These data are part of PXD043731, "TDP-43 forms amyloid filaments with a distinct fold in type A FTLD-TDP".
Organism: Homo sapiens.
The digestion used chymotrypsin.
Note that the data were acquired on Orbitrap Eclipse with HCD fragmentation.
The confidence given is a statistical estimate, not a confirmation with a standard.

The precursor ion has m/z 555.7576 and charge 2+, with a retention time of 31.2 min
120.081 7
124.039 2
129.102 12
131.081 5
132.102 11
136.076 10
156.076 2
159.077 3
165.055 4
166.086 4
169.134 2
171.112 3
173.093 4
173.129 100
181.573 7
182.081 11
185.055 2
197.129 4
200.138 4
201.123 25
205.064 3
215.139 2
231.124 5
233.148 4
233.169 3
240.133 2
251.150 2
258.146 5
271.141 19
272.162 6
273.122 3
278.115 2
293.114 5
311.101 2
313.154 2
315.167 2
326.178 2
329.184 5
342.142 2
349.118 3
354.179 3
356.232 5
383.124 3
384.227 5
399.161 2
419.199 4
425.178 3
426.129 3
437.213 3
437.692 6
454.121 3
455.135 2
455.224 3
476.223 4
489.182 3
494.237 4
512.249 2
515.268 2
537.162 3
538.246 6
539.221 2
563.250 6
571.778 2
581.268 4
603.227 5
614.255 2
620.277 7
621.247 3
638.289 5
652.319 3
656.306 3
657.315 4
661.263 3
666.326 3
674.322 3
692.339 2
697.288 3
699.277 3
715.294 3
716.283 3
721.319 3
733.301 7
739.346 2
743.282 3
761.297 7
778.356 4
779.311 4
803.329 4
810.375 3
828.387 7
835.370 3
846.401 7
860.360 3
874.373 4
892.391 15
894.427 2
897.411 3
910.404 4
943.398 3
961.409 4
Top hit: SLGGGTGSGM(+15.99)GTL, probability 99%
Error: -1.5 ppm
Precursor neutral mass: 1109.501 Da
Termini: one end was not made by the enzyme
Residues the ladder does not order: S1-L2, M10-G11
Assignments: {"GT-CO internal": 131.081, "y1": 132.102, "GT internal": 159.077, "a2": 173.129, "b2": 201.123, "y2-H2O": 215.139, "y2": 233.148, "b3-H2O": 240.133, "b3": 258.146, "y3-H2O": 272.162, "GGGT internal": 273.122, "b4": 315.167, "b5-H2O": 354.179, "y4-H2O": 419.199, "y4": 437.213, "b6-H2O": 455.224, "y5-H2O": 476.223, "y5": 494.237, "b7-H2O": 512.249, "y6-H2O": 563.250, "y6": 581.268, "y7-H2O": 620.277, "y7": 638.289, "b9-H2O": 656.306, "b9": 674.322, "y8-H2O": 721.319, "y8": 739.346, "y9-H2O": 778.356, "b10-H2O": 803.329, "y10-H2O": 835.370, "y11-CH4SO": 846.401, "b11-H2O": 860.360, "y11-H2O": 892.391, "y11": 910.404, "b12-H2O": 961.409}